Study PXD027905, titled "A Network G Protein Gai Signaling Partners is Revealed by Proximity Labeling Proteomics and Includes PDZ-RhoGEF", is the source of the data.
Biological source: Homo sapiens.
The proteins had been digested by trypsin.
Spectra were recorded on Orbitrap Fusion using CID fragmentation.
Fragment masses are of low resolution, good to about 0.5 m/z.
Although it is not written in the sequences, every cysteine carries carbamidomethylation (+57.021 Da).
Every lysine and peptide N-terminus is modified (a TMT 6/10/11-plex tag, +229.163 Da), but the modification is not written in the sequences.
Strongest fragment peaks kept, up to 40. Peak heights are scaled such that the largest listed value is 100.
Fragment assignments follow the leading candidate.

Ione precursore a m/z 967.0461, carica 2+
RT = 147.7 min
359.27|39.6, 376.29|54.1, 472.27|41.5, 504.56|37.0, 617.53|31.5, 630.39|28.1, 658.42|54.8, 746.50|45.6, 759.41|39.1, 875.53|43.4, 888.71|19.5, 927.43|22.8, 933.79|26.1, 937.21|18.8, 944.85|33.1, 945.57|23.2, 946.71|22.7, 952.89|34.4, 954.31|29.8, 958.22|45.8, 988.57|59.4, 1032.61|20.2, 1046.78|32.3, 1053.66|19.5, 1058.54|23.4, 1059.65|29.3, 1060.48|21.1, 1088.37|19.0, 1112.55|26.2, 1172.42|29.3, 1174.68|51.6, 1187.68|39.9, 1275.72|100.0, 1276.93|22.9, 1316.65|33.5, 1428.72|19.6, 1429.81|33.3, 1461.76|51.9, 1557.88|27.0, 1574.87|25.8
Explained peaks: 359.27 b1+, 376.29 y1+, 472.27 b2+, 617.53 y3+, 630.39 a3+, 658.42 b3+, 746.50 y4+, 759.41 b4+, 875.53 y5+, 927.43 b5-H2O+, 945.57 b5+, 958.22 p-H2O++, 988.57 y6+, 1058.54 b6+, 1174.68 y7+, 1187.68 b7+, 1275.72 y8+, 1316.65 b8+, 1429.81 b9+, 1461.76 y9+, 1557.88 b10+, 1574.87 y10+
Suggested sequence: ELWTWLEELQK
Match probability: 99%
Next best: nothing close
Monoisotopic mass: 1932.0762 Da; Precursor mass error: +0.7 ppm; Cleavages seen: 10 of 10; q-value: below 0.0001; Taxon: Homo sapiens